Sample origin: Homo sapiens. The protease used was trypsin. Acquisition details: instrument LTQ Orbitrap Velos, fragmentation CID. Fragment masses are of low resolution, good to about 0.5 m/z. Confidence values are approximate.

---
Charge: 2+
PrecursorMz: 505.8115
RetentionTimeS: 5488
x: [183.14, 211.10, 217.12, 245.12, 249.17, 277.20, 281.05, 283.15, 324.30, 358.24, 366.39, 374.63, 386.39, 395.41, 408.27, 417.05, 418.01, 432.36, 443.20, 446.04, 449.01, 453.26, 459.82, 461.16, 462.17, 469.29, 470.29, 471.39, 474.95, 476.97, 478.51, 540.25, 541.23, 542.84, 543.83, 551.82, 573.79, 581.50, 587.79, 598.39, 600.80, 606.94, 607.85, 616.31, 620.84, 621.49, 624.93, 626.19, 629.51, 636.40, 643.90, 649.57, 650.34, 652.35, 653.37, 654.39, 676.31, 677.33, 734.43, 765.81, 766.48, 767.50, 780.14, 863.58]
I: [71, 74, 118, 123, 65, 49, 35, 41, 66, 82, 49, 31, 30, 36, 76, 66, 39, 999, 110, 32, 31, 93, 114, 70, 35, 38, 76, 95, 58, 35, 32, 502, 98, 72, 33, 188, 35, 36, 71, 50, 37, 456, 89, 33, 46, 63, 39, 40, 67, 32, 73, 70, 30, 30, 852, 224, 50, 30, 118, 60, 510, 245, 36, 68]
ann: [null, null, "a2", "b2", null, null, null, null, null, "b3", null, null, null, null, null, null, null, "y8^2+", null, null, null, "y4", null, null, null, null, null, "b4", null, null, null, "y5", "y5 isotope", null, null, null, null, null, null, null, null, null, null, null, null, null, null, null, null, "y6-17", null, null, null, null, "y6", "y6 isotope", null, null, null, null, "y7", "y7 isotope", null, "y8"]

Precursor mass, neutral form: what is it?
Applying (m/z − 1.00728) × 2 yields 1009.608 Da.

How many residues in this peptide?
Peptide length = 9 residues.

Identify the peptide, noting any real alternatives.
FPILSANIK[Label:13C(6)15N(2)]
Estimated probability: 0.99
Could also be: n/a

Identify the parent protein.
5'-nucleotidase (NT5E, P21589), residues 137 to 145.

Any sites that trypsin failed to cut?
No site was missed.

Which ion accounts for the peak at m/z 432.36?
m/z 432.36 is labelled y8^2+, which refers to the last 8 residues (PILSANIK), charge 2+.